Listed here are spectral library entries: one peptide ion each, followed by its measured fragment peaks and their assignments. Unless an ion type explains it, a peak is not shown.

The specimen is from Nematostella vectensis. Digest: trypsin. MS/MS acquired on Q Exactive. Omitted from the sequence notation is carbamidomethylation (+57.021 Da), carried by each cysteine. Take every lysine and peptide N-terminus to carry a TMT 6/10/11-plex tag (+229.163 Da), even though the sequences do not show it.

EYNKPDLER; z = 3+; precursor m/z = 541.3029
102.055 ... 63 <imm(E)>,
112.087 ... 108 <imm(R-NH3)>,
136.075 ... 54 <imm(Y)>,
158.092 ... 125 <y1-NH3>,
175.118 ... 1000 <y1>,
213.086 ... 104 <int(PD)>,
230.169 ... 901 <intact tag>,
331.216 ... 87 <a1>,
359.211 ... 180 <b1>,
417.244 ... 592 <y3>,
522.274 ... 72 <b2>,
629.323 ... 132 <y5>,
965.578 ... 133 <a4>,
993.573 ... 323 <b4>,
1205.652 ... 862 <b6>,
1263.684 ... 119 <y8>,
1318.736 ... 99 <b7>
Confidence in the match: 99%